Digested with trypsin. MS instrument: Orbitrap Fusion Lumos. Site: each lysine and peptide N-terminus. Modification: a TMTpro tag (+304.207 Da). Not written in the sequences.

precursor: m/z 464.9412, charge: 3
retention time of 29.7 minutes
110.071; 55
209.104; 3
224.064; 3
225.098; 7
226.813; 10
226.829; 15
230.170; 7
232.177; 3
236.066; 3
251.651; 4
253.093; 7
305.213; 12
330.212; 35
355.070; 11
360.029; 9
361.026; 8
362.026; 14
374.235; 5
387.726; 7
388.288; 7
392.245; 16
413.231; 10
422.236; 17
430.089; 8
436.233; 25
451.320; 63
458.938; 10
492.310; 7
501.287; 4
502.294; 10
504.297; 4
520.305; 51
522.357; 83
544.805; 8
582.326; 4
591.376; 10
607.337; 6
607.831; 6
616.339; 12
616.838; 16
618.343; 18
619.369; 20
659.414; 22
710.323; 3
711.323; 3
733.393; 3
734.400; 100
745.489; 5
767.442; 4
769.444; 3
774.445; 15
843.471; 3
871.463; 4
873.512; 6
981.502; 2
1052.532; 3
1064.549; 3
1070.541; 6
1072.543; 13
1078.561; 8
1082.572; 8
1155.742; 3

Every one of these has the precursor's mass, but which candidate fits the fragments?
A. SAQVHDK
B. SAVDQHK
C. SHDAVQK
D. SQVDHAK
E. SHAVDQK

D (SQVDHAK). Totals of matched b and y ions: 3 for A, 3 for B, 3 for C, 14 for D and 3 for E.

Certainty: high, 99%
Ions assigned: imm(H) at 110.071 | int(HA) at 209.104 | int(DH-CO) at 225.098 | int(DH) at 253.093 | whole tag at 305.213 | y3++ at 330.212 | y4++ at 387.726 | b1+ at 392.245 | b5++ at 436.233 | y1+ at 451.320 | precursor-H2O+++ at 458.938 | a2+ at 492.310 | y6++ at 501.287 | b2-H2O+ at 502.294 | b2+ at 520.305 | y2+ at 522.357 | a3+ at 591.376 | b3+ at 619.369 | y3+ at 659.414 | b4+ at 734.400 | y4+ at 774.445 | b5+ at 871.463 | y5+ at 873.512